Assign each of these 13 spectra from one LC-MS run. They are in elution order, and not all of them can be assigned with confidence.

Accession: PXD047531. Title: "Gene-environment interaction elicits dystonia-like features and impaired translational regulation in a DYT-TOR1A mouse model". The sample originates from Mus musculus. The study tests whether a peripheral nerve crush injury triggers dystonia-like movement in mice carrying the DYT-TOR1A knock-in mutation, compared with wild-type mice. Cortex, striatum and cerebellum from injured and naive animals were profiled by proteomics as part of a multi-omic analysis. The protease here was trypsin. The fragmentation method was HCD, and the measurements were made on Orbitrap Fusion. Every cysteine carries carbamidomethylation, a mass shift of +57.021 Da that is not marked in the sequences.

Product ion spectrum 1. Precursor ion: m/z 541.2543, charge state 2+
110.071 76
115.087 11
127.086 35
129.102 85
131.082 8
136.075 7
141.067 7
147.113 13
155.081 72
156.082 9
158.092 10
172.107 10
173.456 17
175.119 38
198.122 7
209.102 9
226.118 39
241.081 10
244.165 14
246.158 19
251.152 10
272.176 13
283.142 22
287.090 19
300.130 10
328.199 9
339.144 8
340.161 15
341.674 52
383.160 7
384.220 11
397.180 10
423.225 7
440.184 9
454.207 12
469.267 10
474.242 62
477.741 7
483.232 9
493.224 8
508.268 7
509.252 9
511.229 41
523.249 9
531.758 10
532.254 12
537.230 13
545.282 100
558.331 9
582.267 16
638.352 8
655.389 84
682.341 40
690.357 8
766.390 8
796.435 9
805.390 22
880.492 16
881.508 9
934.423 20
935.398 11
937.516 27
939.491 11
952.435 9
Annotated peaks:
* 175.119 = y1
* 246.158 = y2
* 474.242 = y6
* 545.282 = y7
* 682.341 = y8
* 341.674 = y8++
* 287.090 = b2
* 537.230 = b4
* 454.207 = b10++
* 158.092 = y1-NH3
* 532.254 = precursor-H2O++
* 110.071 = H immonium
Putative peptide: (ac)-EDIHAGGGGAR 85%
Molecular formula: C43H68N16O17; Intensity explained: 34%; Backbone bonds with an ion: 6 of 10; Taxon: Mus musculus

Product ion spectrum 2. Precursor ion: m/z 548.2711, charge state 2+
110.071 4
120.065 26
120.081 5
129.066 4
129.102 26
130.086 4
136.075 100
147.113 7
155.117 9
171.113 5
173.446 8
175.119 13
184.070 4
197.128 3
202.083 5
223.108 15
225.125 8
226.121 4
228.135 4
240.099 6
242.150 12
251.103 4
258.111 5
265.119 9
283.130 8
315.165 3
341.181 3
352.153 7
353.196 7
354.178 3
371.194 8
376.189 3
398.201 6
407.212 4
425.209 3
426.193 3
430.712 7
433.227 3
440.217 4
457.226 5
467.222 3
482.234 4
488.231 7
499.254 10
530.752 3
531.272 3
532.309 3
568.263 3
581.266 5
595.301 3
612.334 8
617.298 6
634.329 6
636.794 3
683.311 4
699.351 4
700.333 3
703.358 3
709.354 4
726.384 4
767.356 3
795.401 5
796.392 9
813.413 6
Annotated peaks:
* 120.065 = y1
* 283.130 = y2
* 242.150 = b2
* 371.194 = b3
* 499.254 = b4
* 612.334 = b5
* 726.384 = b6
* 813.413 = b7
* 407.212 = b7++
* 265.119 = y2-H2O
* 352.153 = y3-H2O
* 225.125 = b2-NH3
* 595.301 = b5-NH3
* 709.354 = b6-NH3
* 795.401 = b7-H2O
* 796.392 = b7-NH3
* 398.201 = b7-H2O++
* 184.070 = int. NS-H2O
* 202.083 = int. NS
* 223.108 = int. SY-CO
* 228.135 = int. LN
* 240.099 = int. EQ-H2O
* 251.103 = int. SY
* 258.111 = int. EQ
* 315.165 = int. LNS
* 136.075 = Y immonium
Putative peptide: (+26)-SKEQLNSYT 85%
Intensity explained: 59%; Backbone bonds with an ion: 7 of 8; Taxon: Mus musculus

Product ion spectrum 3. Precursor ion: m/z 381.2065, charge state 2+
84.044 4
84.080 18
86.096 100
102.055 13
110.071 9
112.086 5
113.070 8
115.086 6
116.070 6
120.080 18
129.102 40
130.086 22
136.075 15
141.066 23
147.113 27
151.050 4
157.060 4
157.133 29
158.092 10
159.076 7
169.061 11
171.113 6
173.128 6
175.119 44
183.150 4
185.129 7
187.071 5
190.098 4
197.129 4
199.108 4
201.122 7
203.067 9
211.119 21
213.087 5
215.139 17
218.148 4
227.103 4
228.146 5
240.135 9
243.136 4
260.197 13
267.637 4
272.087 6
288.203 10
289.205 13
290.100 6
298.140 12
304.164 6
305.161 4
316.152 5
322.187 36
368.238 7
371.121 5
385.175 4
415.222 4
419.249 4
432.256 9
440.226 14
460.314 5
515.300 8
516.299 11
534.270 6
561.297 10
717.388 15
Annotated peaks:
* 147.113 = y1
* 260.197 = y2
* 460.314 = y4
* 187.071 = b2
* 129.102 = y1-H2O
* 130.086 = y1-NH3
* 169.061 = b2-H2O
* 371.121 = b4-H2O
* 159.076 = a2
* 272.087 = int. SDS-H2O
* 290.100 = int. SDS
* 298.140 = int. DSL-H2O
* 316.152 = int. DSL
* 84.080 = K-NH3 immonium
* 86.096 = L/I immonium
Putative peptide: (ac)-GSDSLIK 70%

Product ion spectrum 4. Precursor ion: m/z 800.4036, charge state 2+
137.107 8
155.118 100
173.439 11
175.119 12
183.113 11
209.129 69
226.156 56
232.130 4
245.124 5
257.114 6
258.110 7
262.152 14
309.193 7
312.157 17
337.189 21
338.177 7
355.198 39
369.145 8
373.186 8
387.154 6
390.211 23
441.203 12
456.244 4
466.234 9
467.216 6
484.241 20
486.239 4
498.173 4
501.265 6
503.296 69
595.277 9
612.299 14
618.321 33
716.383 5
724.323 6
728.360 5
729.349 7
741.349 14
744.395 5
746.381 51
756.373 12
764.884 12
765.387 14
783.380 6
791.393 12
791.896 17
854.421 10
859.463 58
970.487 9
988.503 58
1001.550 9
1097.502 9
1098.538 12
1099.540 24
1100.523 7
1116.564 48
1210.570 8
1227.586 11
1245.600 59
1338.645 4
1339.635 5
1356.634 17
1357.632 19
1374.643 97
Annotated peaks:
* 175.119 = y1
* 262.152 = y2
* 390.211 = y3
* 503.296 = y4
* 618.321 = y5
* 746.381 = y6
* 859.463 = y7
* 988.503 = y8
* 1116.564 = y9
* 1245.600 = y10
* 1374.643 = y11
* 226.156 = b2
* 355.198 = b3
* 484.241 = b4
* 612.299 = b5
* 741.349 = b6
* 854.421 = b7
* 1097.502 = b9
* 1338.645 = b11
* 245.124 = y2-NH3
* 373.186 = y3-NH3
* 728.360 = y6-H2O
* 729.349 = y6-NH3
* 970.487 = y8-H2O
* 486.239 = y8-NH3++
* 1098.538 = y9-H2O
* 1099.540 = y9-NH3
* 1227.586 = y10-H2O
* 1356.634 = y11-H2O
* 1357.632 = y11-NH3
* 209.129 = b2-NH3
* 337.189 = b3-H2O
* 338.177 = b3-NH3
* 466.234 = b4-H2O
* 467.216 = b4-NH3
* 595.277 = b5-NH3
* 724.323 = b6-NH3
* 456.244 = a4
* 791.393 = precursor-H2O++
* 791.896 = precursor-NH3++
* 258.110 = int. EQ
* 387.154 = int. EEQ
Putative peptide: (+26)-AKEEQELQDIQSR 85%
Intensity explained: 78%; Backbone bonds with an ion: 11 of 12; Taxon: Mus musculus

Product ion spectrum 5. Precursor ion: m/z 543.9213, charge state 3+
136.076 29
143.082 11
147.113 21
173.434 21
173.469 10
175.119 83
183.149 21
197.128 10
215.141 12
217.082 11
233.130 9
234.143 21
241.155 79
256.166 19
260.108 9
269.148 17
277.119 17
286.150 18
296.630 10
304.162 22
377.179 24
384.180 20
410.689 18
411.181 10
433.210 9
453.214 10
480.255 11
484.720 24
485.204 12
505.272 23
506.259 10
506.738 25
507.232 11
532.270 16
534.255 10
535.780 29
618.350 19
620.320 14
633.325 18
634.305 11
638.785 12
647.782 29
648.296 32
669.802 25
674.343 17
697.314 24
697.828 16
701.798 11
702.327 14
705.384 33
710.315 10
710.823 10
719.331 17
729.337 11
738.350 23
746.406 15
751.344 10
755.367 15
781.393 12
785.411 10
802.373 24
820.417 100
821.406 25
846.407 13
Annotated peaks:
* 175.119 = y1
* 304.162 = y2
* 433.210 = y3
* 532.270 = y4
* 633.325 = y5
* 746.406 = y6
* 506.738 = y8++
* 701.798 = y12++
* 751.344 = y13++
* 286.150 = y2-H2O
* 669.802 = y12-CH4SO++
* 719.331 = y13-CH4SO++
Putative peptide: KVAGM(ox)DVELTVEER, carrying a calcium ion in place of two protons (+37.947 Da) at an undetermined site 90%
Taxon: Mus musculus

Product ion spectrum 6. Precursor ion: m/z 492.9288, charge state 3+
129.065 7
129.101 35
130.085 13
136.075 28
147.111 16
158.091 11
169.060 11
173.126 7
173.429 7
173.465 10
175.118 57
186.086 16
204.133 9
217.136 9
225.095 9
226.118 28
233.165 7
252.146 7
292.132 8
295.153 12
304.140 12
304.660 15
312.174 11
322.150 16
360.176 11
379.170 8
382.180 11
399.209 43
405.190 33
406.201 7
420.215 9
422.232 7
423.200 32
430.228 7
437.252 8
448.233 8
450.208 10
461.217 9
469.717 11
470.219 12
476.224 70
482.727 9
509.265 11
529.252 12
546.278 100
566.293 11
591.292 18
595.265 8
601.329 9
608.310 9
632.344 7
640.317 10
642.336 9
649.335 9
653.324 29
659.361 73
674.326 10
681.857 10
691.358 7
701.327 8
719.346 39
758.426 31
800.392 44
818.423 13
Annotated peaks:
* 175.118 = y1
* 312.174 = y2
* 399.209 = y3
* 546.278 = y4
* 659.361 = y5
* 758.426 = y6
* 322.150 = b3
* 423.200 = b4
* 591.292 = b6
* 719.346 = b7
* 360.176 = b7++
* 818.423 = b8
* 158.091 = y1-NH3
* 295.153 = y2-NH3
* 382.180 = y3-NH3
* 529.252 = y4-NH3
* 642.336 = y5-NH3
* 681.857 = y12-NH3++
* 304.140 = b3-H2O
* 405.190 = b4-H2O
* 476.224 = b5-H2O
* 701.327 = b7-H2O
* 800.392 = b8-H2O
* 225.095 = int. SH
* 226.118 = int. PQ
Putative peptide: (+26)-ASHTAPQVLFSHR 90%
Intensity explained: 62%; Backbone bonds with an ion: 9 of 12; Taxon: Mus musculus

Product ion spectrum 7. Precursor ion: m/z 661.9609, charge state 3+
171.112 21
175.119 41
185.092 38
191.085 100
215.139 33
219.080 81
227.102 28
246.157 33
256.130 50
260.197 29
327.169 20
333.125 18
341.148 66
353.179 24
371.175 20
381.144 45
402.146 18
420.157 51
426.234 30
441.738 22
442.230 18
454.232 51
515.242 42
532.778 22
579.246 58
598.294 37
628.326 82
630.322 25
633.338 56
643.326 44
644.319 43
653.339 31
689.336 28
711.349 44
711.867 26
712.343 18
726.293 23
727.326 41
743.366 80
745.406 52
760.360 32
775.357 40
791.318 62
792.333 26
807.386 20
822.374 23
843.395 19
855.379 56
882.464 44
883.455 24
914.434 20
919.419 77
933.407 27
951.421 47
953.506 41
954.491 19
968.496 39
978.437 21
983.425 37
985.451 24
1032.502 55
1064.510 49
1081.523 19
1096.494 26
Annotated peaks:
* 175.119 = y1
* 983.425 = y7
* 1096.494 = y8
* 775.357 = y12++
* 219.080 = b2
* 256.130 = b3-CH4SO
* 191.085 = a2
Putative peptide: M(ox)ATDPENIIKEM(diox)PMCR 25% / M(ox)ATDPENIIKEMPM(diox)CR 5%
The fragments leave the site open.

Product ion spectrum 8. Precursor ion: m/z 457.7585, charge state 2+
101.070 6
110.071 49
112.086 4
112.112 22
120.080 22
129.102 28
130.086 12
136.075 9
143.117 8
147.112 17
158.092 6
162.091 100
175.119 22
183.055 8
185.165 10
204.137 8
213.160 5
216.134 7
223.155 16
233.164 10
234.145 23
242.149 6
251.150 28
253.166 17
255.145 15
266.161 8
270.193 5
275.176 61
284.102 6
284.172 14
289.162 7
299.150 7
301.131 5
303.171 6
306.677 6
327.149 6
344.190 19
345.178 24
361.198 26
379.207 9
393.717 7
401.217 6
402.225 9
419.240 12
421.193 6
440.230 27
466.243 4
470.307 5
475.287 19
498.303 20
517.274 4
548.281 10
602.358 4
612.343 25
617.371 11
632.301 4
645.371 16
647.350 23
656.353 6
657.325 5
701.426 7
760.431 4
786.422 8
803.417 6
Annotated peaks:
* 147.112 = y1
* 234.145 = y2
* 475.287 = y4
* 612.343 = y5
* 306.677 = y5++
* 303.171 = b2
* 440.230 = b3
* 129.102 = y1-H2O
* 130.086 = y1-NH3
* 216.134 = y2-H2O
* 344.190 = y3-H2O
* 345.178 = y3-NH3
* 379.207 = y6-H2O++
* 112.112 = a1
* 275.176 = a2
* 466.243 = int. HLQS
* 101.070 = Q immonium
* 110.071 = H immonium
* 136.075 = Y immonium
Putative peptide: (+26)-IYHLQSK 80%

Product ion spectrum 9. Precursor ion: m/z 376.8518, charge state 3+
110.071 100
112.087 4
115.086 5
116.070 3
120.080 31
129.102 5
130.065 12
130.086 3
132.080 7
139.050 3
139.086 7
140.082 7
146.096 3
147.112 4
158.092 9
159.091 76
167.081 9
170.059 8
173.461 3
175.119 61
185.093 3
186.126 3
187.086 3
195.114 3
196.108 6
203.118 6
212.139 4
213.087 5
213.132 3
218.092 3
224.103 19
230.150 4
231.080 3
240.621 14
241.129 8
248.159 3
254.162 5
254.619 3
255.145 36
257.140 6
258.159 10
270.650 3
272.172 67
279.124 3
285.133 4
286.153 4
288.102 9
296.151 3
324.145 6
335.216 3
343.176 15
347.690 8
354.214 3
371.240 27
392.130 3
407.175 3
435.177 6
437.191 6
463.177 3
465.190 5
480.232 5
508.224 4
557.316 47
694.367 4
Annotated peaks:
* 175.119 = y1
* 272.172 = y2
* 371.240 = y3
* 186.126 = y3++
* 557.316 = y4
* 694.367 = y5
* 347.690 = y5++
* 231.080 = b2
* 288.102 = b3
* 435.177 = b4
* 158.092 = y1-NH3
* 254.162 = y2-H2O
* 255.145 = y2-NH3
* 354.214 = y3-NH3
* 270.650 = y4-NH3++
* 407.175 = a4
* 257.140 = int. FH-CO
* 258.159 = int. WV-CO
* 285.133 = int. FH
* 286.153 = int. WV
* 296.151 = int. HW-CO
* 324.145 = int. HW
* 110.071 = H immonium
* 112.087 = R-NH3 immonium
* 120.080 = F immonium
* 159.091 = W immonium
Putative peptide: (ac)-MGGFHWVPR 90%
Molecular formula: C53H73N15O11S; Intensity explained: 71%; Backbone bonds with an ion: 7 of 8

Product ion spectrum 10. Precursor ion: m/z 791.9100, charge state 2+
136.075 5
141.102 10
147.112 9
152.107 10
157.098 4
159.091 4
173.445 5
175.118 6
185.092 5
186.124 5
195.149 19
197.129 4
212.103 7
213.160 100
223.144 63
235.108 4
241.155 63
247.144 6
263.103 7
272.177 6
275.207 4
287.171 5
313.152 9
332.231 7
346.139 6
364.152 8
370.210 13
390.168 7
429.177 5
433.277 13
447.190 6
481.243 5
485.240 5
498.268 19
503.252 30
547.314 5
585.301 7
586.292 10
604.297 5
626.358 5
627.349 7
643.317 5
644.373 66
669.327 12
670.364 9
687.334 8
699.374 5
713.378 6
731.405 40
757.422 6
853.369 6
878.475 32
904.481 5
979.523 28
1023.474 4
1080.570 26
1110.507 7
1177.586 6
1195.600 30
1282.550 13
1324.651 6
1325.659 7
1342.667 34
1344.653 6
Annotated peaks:
* 147.112 = y1
* 275.207 = y2
* 332.231 = y3
* 433.277 = y4
* 547.314 = y5
* 644.373 = y6
* 731.405 = y7
* 878.475 = y8
* 979.523 = y9
* 1080.570 = y10
* 1195.600 = y11
* 1342.667 = y12
* 241.155 = b2
* 503.252 = b4
* 604.297 = b5
* 626.358 = y6-H2O
* 627.349 = y6-NH3
* 1177.586 = y11-H2O
* 1324.651 = y12-H2O
* 223.144 = b2-H2O
* 370.210 = b3-H2O
* 485.240 = b4-H2O
* 586.292 = b5-H2O
* 687.334 = b6-H2O
* 213.160 = a2
* 157.098 = int. SP-CO
* 185.092 = int. SP
* 186.124 = int. GK
* 212.103 = int. PN
* 235.108 = int. FS
* 263.103 = int. FD
* 287.171 = int. TGK
* 313.152 = int. PNT
* 346.139 = int. TFD-H2O
* 364.152 = int. TFD
* 498.268 = int. PNTGK
* 1325.659 = y12-H2O M+1
Putative peptide: (+26)-LTFDTTFSPNTGKK 85%
Intensity explained: 79%; Backbone bonds with an ion: 12 of 13; Taxon: Mus musculus

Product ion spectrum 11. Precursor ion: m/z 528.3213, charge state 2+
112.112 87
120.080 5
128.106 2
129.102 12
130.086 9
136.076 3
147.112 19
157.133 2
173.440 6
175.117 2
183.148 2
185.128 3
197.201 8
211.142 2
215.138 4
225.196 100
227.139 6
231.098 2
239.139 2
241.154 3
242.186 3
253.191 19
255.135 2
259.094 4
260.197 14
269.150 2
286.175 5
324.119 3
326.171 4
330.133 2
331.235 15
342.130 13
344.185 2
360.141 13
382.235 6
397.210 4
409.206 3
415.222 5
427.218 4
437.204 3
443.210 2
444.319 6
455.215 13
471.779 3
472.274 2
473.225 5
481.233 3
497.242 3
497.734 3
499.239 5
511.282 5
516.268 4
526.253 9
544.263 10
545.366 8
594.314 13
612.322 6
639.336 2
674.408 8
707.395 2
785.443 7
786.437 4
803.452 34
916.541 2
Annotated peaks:
* 147.112 = y1
* 260.197 = y2
* 331.235 = y3
* 444.319 = y4
* 545.366 = y5
* 674.408 = y6
* 803.452 = y7
* 916.541 = y8
* 253.191 = b2
* 382.235 = b3
* 511.282 = b4
* 612.322 = b5
* 129.102 = y1-H2O
* 130.086 = y1-NH3
* 242.186 = y2-H2O
* 785.443 = y7-H2O
* 594.314 = b5-H2O
* 707.395 = b6-H2O
* 112.112 = a1
* 225.196 = a2
* 157.133 = int. LA-CO
* 185.128 = int. LA
* 215.138 = int. TL
* 231.098 = int. ET
* 259.094 = int. EE
* 286.175 = int. TLA
* 326.171 = int. ETL-H2O
* 342.130 = int. EET-H2O
* 344.185 = int. ETL
* 360.141 = int. EET
* 415.222 = int. ETLA
* 473.225 = int. IEET
Putative peptide: (+26)-IIEETLALK 90%
Intensity explained: 77%; Backbone bonds with an ion: 8 of 8; Taxon: Mus musculus

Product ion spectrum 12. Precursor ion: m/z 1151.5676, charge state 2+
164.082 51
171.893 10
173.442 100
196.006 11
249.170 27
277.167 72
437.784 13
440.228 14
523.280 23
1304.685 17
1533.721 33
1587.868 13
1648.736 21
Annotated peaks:
* 1304.685 = y11
* 1533.721 = y14
* 164.082 = b1
* 277.167 = b2
* 440.228 = b3
* 249.170 = a2
Putative peptide: (+26)-HLYTLDGGDIINALCFSPNR 40%

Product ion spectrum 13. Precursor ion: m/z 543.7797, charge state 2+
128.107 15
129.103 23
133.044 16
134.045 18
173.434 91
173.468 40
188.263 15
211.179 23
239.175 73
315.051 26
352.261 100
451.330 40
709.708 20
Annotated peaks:
* 134.045 = y1
* 239.175 = b2
* 352.261 = b3
* 451.330 = b4
* 211.179 = a2
* 133.044 = C(cam) immonium
Putative peptide: (+26)-VLLVLCGGDD 40%